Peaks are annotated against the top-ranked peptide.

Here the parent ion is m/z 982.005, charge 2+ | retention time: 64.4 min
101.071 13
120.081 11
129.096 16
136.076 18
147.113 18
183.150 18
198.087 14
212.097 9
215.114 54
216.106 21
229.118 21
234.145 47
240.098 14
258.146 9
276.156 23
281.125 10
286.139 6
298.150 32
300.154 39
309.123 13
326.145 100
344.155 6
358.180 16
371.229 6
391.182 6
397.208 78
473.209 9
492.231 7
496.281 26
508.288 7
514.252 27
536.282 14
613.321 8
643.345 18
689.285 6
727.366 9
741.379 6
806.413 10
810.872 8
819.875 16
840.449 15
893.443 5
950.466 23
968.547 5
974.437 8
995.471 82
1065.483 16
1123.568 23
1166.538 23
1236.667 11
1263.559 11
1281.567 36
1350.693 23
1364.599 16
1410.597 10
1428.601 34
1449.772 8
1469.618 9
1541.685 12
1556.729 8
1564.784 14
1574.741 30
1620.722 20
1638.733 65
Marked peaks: 995.47 y9, 300.15 b3, 514.25 b5, 276.16 y2, 1123.57 y10, 1350.69 y12, 229.12 b2, 147.11 y1, 840.45 b8, 1564.78 y14, 120.08 imm. F, 258.15 y2-H2O, 727.37 b7, 1449.77 y13, 613.32 b6, 492.23 y4, 391.18 y3, 286.14 AVD internal, 968.55 b9
Likeliest peptide: VEAVDVNLKPASTFTN[Deamidated]EK (0.99)
Formula: C86H139N21O31
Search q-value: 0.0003
Neutral mass: 1961.995 Da

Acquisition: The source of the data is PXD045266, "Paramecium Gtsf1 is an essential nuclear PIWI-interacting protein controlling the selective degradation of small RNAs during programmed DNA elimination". The sample was obtained from Paramecium triaurelia. Cleavage enzyme: trypsin. Spectra were acquired on LTQ Orbitrap Elite.